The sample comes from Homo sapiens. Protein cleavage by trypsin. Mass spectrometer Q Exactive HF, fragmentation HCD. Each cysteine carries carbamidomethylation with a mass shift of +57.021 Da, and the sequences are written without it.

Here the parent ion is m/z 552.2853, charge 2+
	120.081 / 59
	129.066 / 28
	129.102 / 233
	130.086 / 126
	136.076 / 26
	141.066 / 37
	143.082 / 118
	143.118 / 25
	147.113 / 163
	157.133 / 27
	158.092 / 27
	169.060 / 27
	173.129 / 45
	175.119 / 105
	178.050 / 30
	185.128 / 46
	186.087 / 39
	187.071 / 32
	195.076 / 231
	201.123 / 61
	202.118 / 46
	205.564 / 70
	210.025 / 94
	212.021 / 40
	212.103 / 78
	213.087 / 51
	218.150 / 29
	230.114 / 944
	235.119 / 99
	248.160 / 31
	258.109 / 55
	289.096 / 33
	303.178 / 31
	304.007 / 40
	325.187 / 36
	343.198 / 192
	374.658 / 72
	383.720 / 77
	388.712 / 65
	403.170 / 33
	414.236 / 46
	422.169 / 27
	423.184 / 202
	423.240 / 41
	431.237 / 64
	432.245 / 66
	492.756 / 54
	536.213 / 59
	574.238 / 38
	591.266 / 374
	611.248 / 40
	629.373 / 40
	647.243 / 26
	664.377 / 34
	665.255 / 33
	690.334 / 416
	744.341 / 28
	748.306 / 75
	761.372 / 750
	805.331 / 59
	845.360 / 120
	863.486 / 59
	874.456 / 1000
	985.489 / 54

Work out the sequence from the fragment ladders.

The precursor has m/z 552.2853 and charge 2+, which gives a neutral mass of 1102.556 Da.

Series: y; read from: C-terminus; start: water plus a proton (19.018):
y1 175.119: +156.101 = R
y2 303.178: +128.059 = Q
y3 431.237: +128.059 = Q
y4 591.266: +160.029 = C(+57.02)
y5 690.334: +99.068 = V
y6 761.372: +71.038 = A
y7 874.456: +113.084 = L/I
Going from the last y ion to the whole peptide (MH+): 229.11 = tentatively Q + T, order unknown

b series from the N-terminal end, starting value H+ (1.007):
b2 230.114: +229.107 = tentatively Q + T, order unknown
b3 343.198: +113.084 = L/I
b4 414.236: +71.038 = A

So far the sequence reads [229.107 Da]LAVCQQR, with masses in place of the unread parts. Mass does not tell L from I, so L stands for either.

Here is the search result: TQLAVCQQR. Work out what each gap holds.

Gap 229.107 -> TQ (229.106)
Whole peptide: calculated 1102.555 Da, measured 1102.556.

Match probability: 0.99
Peak annotations:
* 874.46 = y7+
* 230.11 = b2+
* 761.37 = y6+
* 690.33 = y5+
* 591.27 = y4+
* 343.20 = b3+
* 175.12 = y1+
* 212.10 = b2-H2O+
* 431.24 = y3+
* 985.49 = y8-NH3+
* 213.09 = b2-NH3+
* 185.13 = internal LA
* 202.12 = a2+
* 414.24 = b4+
* 574.24 = y4-NH3+
* 325.19 = b3-H2O+
* 289.10 = internal CQ
* 303.18 = y2+
* 744.34 = y6-NH3+
* 157.13 = internal LA-CO
* 158.09 = y1-NH3+